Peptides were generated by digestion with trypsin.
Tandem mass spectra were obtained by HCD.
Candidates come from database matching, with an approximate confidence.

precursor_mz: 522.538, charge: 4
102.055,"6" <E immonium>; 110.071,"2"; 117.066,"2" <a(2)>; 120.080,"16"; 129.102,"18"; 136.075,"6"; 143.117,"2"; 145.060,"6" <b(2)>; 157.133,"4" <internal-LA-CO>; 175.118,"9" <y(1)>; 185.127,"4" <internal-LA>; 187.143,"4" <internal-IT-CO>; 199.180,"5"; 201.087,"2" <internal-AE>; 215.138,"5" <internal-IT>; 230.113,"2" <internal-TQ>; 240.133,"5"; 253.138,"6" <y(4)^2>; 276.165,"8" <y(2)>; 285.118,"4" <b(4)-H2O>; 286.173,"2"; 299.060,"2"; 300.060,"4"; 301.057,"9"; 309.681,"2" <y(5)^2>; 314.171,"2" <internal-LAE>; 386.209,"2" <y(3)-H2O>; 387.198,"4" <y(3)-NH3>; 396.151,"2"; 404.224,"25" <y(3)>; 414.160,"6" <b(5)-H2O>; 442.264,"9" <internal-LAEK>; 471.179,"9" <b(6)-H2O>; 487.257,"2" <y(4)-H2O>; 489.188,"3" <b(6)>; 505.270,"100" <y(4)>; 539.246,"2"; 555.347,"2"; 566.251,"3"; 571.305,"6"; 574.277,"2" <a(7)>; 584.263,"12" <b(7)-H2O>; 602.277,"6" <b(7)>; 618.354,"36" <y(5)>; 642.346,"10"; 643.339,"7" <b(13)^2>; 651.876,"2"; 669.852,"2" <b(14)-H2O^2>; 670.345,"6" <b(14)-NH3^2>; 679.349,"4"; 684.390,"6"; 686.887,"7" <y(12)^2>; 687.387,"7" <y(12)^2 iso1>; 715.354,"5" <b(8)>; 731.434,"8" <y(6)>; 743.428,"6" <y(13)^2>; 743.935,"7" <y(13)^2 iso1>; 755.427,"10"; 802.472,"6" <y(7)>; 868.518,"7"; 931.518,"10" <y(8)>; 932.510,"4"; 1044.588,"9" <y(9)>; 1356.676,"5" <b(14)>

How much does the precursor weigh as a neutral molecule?
Result 2086.123 Da; calc: (m/z − 1.00728) × 4.

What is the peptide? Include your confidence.
SGGTEGLLAEKLEALITQTR
Chance of being right: 99%

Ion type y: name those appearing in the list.
y1, y2, y3, y4, y5, y6, y7, y8, y9, y12 and y13.

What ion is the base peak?
The signal at m/z 505.270 corresponds to y(4), namely the last 4 residues (TQTR), charge 1+.